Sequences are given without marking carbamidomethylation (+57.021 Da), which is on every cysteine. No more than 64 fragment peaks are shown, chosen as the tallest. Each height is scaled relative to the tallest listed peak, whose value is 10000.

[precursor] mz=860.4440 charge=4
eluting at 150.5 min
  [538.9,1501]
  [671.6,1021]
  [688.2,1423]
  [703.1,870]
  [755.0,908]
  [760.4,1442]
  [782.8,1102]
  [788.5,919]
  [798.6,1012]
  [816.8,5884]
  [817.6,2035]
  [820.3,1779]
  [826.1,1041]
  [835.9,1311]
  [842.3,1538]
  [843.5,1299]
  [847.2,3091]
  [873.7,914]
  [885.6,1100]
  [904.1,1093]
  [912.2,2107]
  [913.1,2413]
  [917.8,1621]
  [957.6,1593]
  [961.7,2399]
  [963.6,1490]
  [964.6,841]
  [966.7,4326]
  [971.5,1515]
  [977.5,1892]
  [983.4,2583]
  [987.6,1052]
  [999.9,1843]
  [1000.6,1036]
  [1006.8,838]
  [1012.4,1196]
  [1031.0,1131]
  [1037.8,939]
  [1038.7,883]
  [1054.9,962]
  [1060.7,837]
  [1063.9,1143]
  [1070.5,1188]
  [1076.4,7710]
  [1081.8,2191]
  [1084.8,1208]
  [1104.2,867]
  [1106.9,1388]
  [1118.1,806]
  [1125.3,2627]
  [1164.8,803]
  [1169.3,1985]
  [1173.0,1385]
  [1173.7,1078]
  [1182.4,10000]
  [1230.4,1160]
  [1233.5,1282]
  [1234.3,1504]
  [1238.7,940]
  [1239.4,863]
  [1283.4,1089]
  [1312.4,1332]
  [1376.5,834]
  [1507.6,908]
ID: QLYSPVQFINSTEWLIDQGVDHFIEIGPGK(+8.01) (90%)
Elemental formula: C153[13C]6H236N36[15N]2O47 | Theoretical neutral mass: 3437.7387 Da | Neutral mass: 3437.747 Da | Stretches of unproven order: Q1-Y3, P5-V6, Q18-K30
Fragment assignments:
1182.4,y21(2+)
1076.4,b9
816.8,y15(2+)
966.7,y17(2+)
1125.3,y20(2+)
983.4,y26(3+)
1081.8,y19(2+)
963.6,b8
760.4,y14(2+)
1312.4,y23(2+)
1012.4,y27(3+)
1031.0,y18(2+)
904.1,b15(2+)
1238.7,y22(2+)
873.7,y16(2+)
1507.6,b13
703.1,y13(2+)
964.6,b8+i
1376.5,y24(2+)

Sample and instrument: organism=Staphylococcus aureus subsp. aureus str. Newman. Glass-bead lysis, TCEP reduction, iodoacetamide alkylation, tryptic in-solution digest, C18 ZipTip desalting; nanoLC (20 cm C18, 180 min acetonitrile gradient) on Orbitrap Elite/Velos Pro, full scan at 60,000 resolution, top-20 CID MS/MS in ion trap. Digested with trypsin. Fragmentation method: CID. MS2 resolution: low (0.5 m/z tolerance).